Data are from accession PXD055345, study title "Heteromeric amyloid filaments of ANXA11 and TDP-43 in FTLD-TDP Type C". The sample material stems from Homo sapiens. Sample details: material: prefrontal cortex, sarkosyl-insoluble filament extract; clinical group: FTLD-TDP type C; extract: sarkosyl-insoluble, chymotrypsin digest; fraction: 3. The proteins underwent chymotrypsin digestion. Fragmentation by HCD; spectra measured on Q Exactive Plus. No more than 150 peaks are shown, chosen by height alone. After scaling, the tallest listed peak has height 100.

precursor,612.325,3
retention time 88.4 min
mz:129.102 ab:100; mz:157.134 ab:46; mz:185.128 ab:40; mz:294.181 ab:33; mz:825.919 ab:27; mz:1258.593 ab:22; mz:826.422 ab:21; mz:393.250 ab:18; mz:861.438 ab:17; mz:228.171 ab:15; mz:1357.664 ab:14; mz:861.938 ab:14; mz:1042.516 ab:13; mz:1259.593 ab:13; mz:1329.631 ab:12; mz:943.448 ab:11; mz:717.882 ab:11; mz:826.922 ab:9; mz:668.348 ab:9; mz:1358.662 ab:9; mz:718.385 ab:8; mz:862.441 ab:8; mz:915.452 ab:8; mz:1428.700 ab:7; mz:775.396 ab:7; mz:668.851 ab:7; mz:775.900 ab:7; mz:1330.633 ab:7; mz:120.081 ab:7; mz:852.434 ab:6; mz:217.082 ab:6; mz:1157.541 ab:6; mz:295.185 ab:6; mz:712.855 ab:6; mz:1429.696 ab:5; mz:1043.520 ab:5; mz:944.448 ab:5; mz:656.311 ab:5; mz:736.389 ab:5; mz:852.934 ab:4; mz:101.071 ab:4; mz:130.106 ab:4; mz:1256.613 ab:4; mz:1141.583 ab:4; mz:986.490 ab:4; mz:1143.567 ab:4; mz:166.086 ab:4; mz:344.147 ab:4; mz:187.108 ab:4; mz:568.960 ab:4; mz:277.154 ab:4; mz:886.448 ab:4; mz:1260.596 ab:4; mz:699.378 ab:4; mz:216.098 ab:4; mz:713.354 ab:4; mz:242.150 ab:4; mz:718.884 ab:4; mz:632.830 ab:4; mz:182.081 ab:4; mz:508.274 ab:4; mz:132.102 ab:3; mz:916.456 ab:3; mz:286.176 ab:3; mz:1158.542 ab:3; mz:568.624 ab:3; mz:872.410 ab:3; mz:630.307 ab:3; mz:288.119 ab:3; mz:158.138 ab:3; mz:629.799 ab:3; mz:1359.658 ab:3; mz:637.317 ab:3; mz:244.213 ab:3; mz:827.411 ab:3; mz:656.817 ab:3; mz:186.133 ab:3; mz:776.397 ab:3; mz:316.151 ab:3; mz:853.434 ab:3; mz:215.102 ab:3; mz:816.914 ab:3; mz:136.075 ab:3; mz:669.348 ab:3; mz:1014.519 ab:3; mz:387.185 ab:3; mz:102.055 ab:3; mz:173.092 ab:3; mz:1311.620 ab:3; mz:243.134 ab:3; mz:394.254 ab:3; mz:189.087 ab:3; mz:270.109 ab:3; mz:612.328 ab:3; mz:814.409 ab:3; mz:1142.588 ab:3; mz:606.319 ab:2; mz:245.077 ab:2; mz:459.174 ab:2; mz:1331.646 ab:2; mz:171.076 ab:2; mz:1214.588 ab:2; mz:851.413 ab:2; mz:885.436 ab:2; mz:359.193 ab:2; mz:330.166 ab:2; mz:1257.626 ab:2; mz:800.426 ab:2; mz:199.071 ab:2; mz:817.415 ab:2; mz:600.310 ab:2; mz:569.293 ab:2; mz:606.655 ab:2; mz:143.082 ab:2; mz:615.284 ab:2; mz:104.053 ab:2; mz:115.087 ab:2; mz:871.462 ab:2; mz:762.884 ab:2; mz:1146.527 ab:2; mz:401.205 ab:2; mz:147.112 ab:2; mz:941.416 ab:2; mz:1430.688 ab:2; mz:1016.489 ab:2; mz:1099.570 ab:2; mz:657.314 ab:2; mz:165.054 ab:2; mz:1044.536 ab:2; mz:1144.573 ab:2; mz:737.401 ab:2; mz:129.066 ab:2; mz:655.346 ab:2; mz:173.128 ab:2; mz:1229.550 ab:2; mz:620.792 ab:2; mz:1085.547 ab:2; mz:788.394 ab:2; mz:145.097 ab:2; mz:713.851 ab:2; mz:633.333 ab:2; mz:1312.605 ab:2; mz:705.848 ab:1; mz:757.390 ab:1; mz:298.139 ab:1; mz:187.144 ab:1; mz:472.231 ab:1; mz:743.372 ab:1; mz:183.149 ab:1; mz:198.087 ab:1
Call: IATDVASRGLDVEDVKF
Posterior probability: 99%
Modified residues: none | Monoisotopic mass: 1833.9472 Da | Intensity explained: 52% | Backbone bonds with an ion: 14 of 16 | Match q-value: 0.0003 | Observed mass: 1833.953 Da | Order not shown by the fragments: S7-G9
Interpreted peaks:
m/z 102.055: Imm-E
m/z 120.081: Imm-F
m/z 145.097: internal-AT-CO
m/z 157.134: a2
m/z 158.138: a2 M+1
m/z 166.086: y1
m/z 173.092: internal-AT
m/z 185.128: b2
m/z 186.133: b2 M+1
m/z 187.108: internal-DV-CO
m/z 189.087: internal-TD-CO
m/z 199.071: internal-TD-H2O
m/z 215.102: internal-DV
m/z 217.082: internal-TD
m/z 228.171: internal-VK
m/z 245.077: internal-ED
m/z 270.109: internal-ATD-H2O
m/z 277.154: y2-NH3
m/z 286.176: b3
m/z 288.119: internal-ATD
m/z 294.181: y2
m/z 295.185: y2 M+1
m/z 298.139: internal-TDV-H2O
m/z 316.151: internal-TDV
m/z 344.147: internal-DVE
m/z 387.185: internal-ATDV
m/z 393.250: y3
m/z 394.254: y3 M+1
m/z 401.205: b4
m/z 459.174: internal-DVED
m/z 508.274: y4
m/z 606.319: parent-H2O 3+
m/z 606.655: parent-H2O 3+ M+1
m/z 632.830: y11 2+
m/z 633.333: y11 2+ M+1
m/z 637.317: y5
m/z 655.346: b13-H2O 2+
m/z 668.348: y12 2+
m/z 668.851: y12 2+ M+1
m/z 669.348: y12 2+ M+2
m/z 712.855: b14-H2O 2+
m/z 713.354: b14-H2O 2+ M+1
m/z 713.851: b14-H2O 2+ M+2
m/z 717.882: y13 2+
m/z 718.385: y13 2+ M+1
m/z 718.884: y13 2+ M+2
m/z 736.389: y6
m/z 762.884: b15-NH3 2+
m/z 775.396: y14 2+
m/z 775.900: y14 2+ M+1
m/z 776.397: y14 2+ M+2
m/z 816.914: y15-H2O 2+
m/z 817.415: y15-H2O 2+ M+1
m/z 825.919: y15 2+
m/z 826.422: y15 2+ M+1
m/z 826.922: y15 2+ M+2
m/z 851.413: y7
m/z 852.434: y16-H2O 2+
m/z 852.934: y16-H2O 2+ M+1
m/z 853.434: y16-H2O 2+ M+2
m/z 861.438: y16 2+
m/z 861.938: y16 2+ M+1
m/z 862.441: y16 2+ M+2
m/z 871.462: b9
m/z 1099.570: b11